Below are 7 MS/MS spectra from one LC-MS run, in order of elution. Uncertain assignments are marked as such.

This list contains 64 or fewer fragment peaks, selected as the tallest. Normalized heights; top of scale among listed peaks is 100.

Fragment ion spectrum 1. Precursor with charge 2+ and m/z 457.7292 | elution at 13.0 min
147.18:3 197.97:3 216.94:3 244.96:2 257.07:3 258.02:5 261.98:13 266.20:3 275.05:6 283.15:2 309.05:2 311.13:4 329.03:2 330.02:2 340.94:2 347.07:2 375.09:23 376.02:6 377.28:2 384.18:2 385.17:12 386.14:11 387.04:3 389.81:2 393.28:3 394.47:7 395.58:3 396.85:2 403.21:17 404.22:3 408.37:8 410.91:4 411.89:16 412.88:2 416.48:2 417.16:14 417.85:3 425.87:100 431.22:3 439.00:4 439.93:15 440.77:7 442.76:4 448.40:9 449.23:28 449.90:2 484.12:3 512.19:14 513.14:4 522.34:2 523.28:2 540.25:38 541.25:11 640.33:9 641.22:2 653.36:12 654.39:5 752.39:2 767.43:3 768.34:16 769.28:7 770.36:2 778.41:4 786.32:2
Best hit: M(+15.99)NIHQQK - 99%
Molecular formula: C37H63N13O12S
Monoisotopic mass: 913.4440 Da
Matched peaks:
| m/z | ion |
|---|---|
| 147.18 | y1 |
| 261.98 | b2 |
| 275.05 | y2 |
| 375.09 | b3 |
| 376.02 | b3 M+1 |
| 385.17 | y3-H2O |
| 403.21 | y3 |
| 404.22 | y3 M+1 |
| 512.19 | b4 |
| 513.14 | b4 M+1 |
| 523.28 | y4-NH3 |
| 540.25 | y4 |
| 541.25 | y4 M+1 |
| 640.33 | b5 |
| 641.22 | b5 M+1 |
| 653.36 | y5 |
| 654.39 | y5 M+1 |
| 767.43 | y6 |
| 768.34 | b6 |
| 769.28 | b6 M+1 |

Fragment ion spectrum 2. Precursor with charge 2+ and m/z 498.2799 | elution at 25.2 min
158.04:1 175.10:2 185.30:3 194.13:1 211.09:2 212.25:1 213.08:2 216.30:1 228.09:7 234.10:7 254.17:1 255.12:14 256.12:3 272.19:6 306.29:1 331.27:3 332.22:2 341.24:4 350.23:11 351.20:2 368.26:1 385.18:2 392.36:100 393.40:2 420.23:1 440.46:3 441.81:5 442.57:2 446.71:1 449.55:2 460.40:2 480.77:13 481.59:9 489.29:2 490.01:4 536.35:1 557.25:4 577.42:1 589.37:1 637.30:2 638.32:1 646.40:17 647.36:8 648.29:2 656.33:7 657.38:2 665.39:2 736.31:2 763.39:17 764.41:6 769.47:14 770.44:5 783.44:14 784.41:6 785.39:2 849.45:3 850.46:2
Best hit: LVHGEEALK - 99%
Molecular formula: C44H74N12O14
Monoisotopic mass: 994.5447 Da
Matched peaks:
| m/z | ion |
|---|---|
| 185.30 | a2 |
| 213.08 | b2 |
| 331.27 | y3 |
| 350.23 | b3 |
| 351.20 | b3 M+1 |
| 392.36 | y7 2+ |
| 441.81 | y8 2+ |
| 646.40 | y6 |
| 665.39 | b6 |
| 783.44 | y7 |
| 784.41 | y7 M+1 |
| 849.45 | b8 |
| 850.46 | b8 M+1 |

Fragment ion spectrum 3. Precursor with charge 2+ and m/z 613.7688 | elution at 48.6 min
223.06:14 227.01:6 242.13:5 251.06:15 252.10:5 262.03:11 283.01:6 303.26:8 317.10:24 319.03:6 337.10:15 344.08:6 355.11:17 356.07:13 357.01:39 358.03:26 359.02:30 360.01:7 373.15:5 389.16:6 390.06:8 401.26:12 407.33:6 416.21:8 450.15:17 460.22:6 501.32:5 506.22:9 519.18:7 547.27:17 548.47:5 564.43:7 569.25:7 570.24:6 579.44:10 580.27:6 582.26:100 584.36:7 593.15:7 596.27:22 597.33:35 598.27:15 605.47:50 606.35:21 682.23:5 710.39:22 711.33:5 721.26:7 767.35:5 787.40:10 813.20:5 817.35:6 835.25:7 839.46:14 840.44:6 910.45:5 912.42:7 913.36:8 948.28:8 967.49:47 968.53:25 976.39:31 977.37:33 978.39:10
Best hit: HIC(+57.02)FYPM(+15.99)DK - 75%
Matched peaks:
| m/z | ion |
|---|---|
| 223.06 | a2 |
| 251.06 | b2 |
| 262.03 | y2 |
| 506.22 | y4 |
| 721.26 | b5 |
| 976.39 | y7 |

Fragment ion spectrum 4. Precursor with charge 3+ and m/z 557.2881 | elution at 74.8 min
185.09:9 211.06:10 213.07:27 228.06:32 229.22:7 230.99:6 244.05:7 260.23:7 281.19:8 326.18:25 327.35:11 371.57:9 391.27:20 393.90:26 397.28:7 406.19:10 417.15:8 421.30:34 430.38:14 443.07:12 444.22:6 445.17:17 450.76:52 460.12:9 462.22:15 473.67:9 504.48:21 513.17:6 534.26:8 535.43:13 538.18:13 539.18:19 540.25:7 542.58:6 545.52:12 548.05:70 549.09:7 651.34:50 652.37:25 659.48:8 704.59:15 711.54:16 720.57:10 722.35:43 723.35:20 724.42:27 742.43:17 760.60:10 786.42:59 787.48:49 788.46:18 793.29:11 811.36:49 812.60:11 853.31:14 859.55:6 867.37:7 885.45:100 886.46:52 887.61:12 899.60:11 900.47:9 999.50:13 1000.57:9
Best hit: TEVVTETVSYTDVVK - 90%
Molecular formula: C73H120N16O28
Monoisotopic mass: 1668.8458 Da
Matched peaks:
| m/z | ion |
|---|---|
| 213.07 | b2-H2O |
| 228.06 | y2-H2O |
| 281.19 | y5 2+ |
| 397.28 | y7-H2O 2+ |
| 406.19 | y7 2+ |
| 421.30 | b8-H2O 2+ |
| 430.38 | b8 2+ |
| 460.12 | y4 |
| 473.67 | b9 2+ |
| 659.48 | b6 |
| 720.57 | y13 2+ |
| 724.42 | y6 |
| 811.36 | y7 |
| 859.55 | b8 |

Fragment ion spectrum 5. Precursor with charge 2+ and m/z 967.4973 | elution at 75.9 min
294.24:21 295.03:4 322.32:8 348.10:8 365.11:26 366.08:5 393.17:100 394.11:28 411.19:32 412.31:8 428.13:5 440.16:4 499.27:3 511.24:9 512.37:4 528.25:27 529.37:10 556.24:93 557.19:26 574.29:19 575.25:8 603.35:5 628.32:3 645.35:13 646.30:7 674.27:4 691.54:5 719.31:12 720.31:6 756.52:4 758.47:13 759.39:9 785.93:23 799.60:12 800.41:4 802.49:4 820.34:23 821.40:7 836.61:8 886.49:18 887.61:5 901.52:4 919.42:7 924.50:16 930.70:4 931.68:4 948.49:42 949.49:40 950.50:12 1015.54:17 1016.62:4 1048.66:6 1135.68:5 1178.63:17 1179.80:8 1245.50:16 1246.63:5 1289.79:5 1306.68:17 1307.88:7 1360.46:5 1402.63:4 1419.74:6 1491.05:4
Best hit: GGSLEAIQYESPVASAQVK - 90%
Molecular formula: C84H136N22O30
Monoisotopic mass: 1932.9793 Da
Matched peaks:
| m/z | ion |
|---|---|
| 499.27 | y10-H2O 2+ |
| 603.35 | y6 |
| 628.32 | b7 |
| 756.52 | b8 |
| 799.60 | y8 |
| 800.41 | y8 M+1 |
| 886.49 | y9 |
| 887.61 | y9 M+1 |
| 919.42 | b9 |
| 1015.54 | y10 |
| 1016.62 | y10 M+1 |
| 1135.68 | b11 |
| 1178.63 | y11 |
| 1179.80 | y11 M+1 |
| 1306.68 | y12 |
| 1402.63 | b14 |
| 1419.74 | y13 |

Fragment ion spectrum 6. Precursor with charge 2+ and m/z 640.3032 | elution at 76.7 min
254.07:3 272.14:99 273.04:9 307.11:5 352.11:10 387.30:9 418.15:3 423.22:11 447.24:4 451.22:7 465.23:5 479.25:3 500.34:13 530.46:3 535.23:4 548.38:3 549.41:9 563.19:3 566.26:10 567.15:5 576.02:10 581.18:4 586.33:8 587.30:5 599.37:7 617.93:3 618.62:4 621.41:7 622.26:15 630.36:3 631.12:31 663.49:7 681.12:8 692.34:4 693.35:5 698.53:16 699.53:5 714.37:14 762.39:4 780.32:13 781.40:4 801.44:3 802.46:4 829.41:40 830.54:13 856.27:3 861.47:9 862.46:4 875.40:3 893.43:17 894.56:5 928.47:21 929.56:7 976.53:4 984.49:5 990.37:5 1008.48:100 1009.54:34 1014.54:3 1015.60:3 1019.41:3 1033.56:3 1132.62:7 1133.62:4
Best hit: YGMVDDVIDPR - 99%
Molecular formula: C55H86N14O19S
Monoisotopic mass: 1278.5914 Da
Matched peaks:
| m/z | ion |
|---|---|
| 254.07 | y2-H2O |
| 272.14 | y2 |
| 352.11 | b3 |
| 387.30 | y3 |
| 423.22 | a4 |
| 451.22 | b4 |
| 500.34 | y4 |
| 566.26 | b5 |
| 567.15 | b5 M+1 |
| 599.37 | y5 |
| 631.12 | precursor-H2O 2+ |
| 681.12 | b6 |
| 714.37 | y6 |
| 762.39 | b7-H2O |
| 780.32 | b7 |
| 781.40 | b7 M+1 |
| 829.41 | y7 |
| 830.54 | y7 M+1 |
| 875.40 | b8-H2O |
| 893.43 | b8 |
| 894.56 | b8 M+1 |
| 928.47 | y8 |
| 929.56 | y8 M+1 |
| 990.37 | b9-H2O |
| 1008.48 | b9 |
| 1009.54 | b9 M+1 |

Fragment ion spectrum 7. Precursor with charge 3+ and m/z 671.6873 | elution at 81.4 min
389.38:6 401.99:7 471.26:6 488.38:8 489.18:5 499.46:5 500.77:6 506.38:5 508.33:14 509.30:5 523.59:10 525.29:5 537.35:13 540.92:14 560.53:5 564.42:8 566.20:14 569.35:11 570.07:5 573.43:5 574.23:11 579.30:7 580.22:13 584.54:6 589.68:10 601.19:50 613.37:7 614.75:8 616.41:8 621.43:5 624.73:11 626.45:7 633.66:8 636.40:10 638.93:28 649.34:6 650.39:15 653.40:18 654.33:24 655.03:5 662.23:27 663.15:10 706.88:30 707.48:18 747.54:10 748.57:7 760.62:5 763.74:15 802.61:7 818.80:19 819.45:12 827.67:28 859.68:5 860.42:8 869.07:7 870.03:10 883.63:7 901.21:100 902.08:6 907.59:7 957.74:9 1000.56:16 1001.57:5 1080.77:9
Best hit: VLM(+15.99)QLFQHPLTDQGIEK - 99%
Molecular formula: C90H145N23O27S
Monoisotopic mass: 2012.0401 Da
Matched peaks:
| m/z | ion |
|---|---|
| 488.38 | b4 |
| 500.77 | y9 2+ |
| 569.35 | y10 2+ |
| 574.23 | y5 |
| 601.19 | b5 or y15 3+ |
| 638.93 | y16 3+ |
| 706.88 | y12 2+ |
| 763.74 | y13 2+ |
| 827.67 | y14 2+ |
| 901.21 | y15 2+ |
| 957.74 | y16 2+ |
| 1000.56 | y9 |
| 1001.57 | y9 M+1 |

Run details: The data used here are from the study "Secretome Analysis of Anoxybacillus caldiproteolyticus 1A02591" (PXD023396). Organism of origin: Thermaerobacillus caldiproteolyticus. Culture supernatant after 12 h at 55°C in casein medium; proteins precipitated with TCA/acetone, denatured in guanidine-HCl, reduced, alkylated, trypsin digested, ZipTip C18 desalted; LC-MS/MS on LTQ Orbitrap Elite. Recorded for this sample: strain: 1A02591; material: culture supernatant (secretome); medium: casein medium (0.3% casein, 0.2% yeast extract, artificial seawater, pH 7.5); time: 12 h growth at 55°C; extract: TCA/acetone precipitated proteins, trypsin digest; genome: JAEILW000000000. Peptides were produced with trypsin as the protease. The spectra come from LTQ Orbitrap Elite, and fragmentation was by CID. Fragments were measured at unit resolution, so match them within 0.5 m/z.